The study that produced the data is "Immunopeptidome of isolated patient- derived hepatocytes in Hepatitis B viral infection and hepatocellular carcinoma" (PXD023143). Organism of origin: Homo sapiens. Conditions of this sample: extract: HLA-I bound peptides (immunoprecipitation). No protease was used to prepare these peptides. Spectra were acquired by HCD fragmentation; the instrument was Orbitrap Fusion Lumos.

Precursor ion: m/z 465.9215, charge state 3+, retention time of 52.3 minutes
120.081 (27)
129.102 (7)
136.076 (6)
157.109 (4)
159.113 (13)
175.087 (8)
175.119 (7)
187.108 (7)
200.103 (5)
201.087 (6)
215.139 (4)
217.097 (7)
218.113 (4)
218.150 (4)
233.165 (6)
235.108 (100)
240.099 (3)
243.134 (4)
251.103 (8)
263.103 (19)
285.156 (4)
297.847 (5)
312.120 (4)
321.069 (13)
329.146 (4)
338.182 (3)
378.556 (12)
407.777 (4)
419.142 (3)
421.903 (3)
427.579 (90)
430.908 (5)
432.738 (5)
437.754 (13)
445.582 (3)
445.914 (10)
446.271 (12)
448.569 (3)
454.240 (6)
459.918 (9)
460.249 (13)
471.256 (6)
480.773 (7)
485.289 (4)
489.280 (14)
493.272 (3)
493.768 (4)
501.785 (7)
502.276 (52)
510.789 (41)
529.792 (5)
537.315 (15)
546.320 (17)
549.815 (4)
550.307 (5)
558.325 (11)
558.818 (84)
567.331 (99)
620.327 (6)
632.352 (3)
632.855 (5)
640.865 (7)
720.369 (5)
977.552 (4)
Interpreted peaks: y1 175.119; y2 338.182; y6(2+) 446.271; y7(2+) 510.789; y8(2+) 567.331; y8(3+) 378.556; y9(2+) 640.865; y9(3+) 427.579; b2 263.103; b8(2+) 529.792; y1-18 157.109; y6-17(2+) 437.754; y7-18(2+) 501.785; y7-17(2+) 502.276; y8-18(2+) 558.325; y8-17(2+) 558.818; y9-17(2+) 632.352; a2 235.108; precursor-18(3+) 459.918; precursor-17(3+) 460.249; int(LE-28) 215.139; int(LE) 243.134; F immonium 120.081; Y immonium 136.076
Candidates, best first: {"DFLELQRRYR": "almost certain, 99%"}
Mods: none | Chemical formula: C62H98N20O17 | Theoretical neutral mass: 1394.7419 Da | Precursor mass error: +0.6 ppm | Protein match: Cell cycle and apoptosis regulator protein 2 (CCAR2, Q8N163) | Protein positions: 239-248 | Organism: Homo sapiens